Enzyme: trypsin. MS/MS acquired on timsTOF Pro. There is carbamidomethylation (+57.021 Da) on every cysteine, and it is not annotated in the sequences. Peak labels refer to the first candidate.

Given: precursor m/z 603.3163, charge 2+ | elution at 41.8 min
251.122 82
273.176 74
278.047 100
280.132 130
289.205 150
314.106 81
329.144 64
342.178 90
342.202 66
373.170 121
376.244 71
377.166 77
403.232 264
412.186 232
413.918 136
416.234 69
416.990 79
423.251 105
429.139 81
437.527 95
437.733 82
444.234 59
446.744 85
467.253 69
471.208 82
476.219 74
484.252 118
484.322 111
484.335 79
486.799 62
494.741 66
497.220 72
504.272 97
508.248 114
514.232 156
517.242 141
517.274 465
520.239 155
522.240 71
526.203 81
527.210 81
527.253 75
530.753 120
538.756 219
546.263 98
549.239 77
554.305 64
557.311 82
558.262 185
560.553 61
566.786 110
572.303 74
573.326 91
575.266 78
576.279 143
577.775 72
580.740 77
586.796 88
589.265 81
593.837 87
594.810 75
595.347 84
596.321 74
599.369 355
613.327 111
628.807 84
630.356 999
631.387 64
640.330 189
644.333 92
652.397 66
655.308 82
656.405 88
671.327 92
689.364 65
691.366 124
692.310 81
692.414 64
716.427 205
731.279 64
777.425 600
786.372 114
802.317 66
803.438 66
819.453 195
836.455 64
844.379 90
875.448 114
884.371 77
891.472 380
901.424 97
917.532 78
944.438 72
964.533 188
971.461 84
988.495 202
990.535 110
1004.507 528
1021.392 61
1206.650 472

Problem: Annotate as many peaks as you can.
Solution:
403.232	y3+
517.274	y4+
630.356	y5+
777.425	y6+
891.472	y7+
576.279	b5+
689.364	b6+
613.327	y5-NH3+
988.495	y8-NH3+
412.186	b4-NH3+
786.372	b7-NH3+
594.810	p-NH3++
342.178	internal LNN

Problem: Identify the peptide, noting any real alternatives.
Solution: SLNNFINDLR (confidence 0.99)

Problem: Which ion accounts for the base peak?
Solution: m/z 630.356 is labelled y5+, which refers to the last 5 residues (INDLR), charge 1+.

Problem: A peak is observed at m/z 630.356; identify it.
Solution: The annotation at m/z 630.356 is y5+, which stands for the last 5 residues (INDLR), charge 1+.

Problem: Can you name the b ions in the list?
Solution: b5 and b6.